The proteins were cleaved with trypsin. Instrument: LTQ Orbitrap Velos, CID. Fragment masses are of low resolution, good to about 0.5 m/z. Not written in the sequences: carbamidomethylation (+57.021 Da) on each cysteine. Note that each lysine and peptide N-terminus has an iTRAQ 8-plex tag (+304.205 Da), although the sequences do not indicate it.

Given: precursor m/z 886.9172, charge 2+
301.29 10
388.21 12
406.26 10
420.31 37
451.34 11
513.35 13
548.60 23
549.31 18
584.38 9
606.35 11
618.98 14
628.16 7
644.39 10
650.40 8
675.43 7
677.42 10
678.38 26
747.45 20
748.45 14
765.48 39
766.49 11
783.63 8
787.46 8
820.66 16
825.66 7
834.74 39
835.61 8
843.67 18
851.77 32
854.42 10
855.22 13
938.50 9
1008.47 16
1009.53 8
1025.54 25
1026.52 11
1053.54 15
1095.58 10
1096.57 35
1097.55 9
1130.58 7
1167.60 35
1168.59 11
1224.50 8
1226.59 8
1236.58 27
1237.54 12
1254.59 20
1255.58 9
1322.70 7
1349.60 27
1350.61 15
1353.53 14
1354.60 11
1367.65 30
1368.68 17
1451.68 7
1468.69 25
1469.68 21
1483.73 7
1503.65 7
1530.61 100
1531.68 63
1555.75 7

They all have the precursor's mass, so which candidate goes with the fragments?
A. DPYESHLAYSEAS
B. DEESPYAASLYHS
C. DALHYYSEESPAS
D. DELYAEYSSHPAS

DEESPYAASLYHS, labeled B. For the b and y ions, the match counts are 4 for A, 20 for B, 5 for C and 9 for D.

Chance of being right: 0.99
Assigned peaks:
406.26,y3 +YHS
606.35,y5 +SL
677.42,y6 +A
748.45,y7 +A
1008.47,y9 +PY
1095.58,y10 +S
548.60,y10++
1224.50,y11 +E
1353.53,y12 +E
420.31,b1 +D
549.31,b2 +E
678.38,b3 +E
765.48,b4 +S
1025.54,b6 +PY
1096.57,b7 +A
1167.60,b8 +A
1254.59,b9 +S
1367.65,b10 +L
1530.61,b11 +Y
834.74,b12++ +H
388.21,y3-H2O
747.45,b4-H2O
1236.58,b9-H2O
825.66,b12-H2O++
650.40,a3
1226.59,a9
766.49,b4 M+1
1009.53,y9 M+1
1026.52,b6 M+1
1097.55,b7 M+1
1168.59,b8 M+1
1237.54,b9-H2O M+1
1255.58,b9 M+1
1354.60,y12 M+1
1368.68,b10 M+1
1531.68,b11 M+1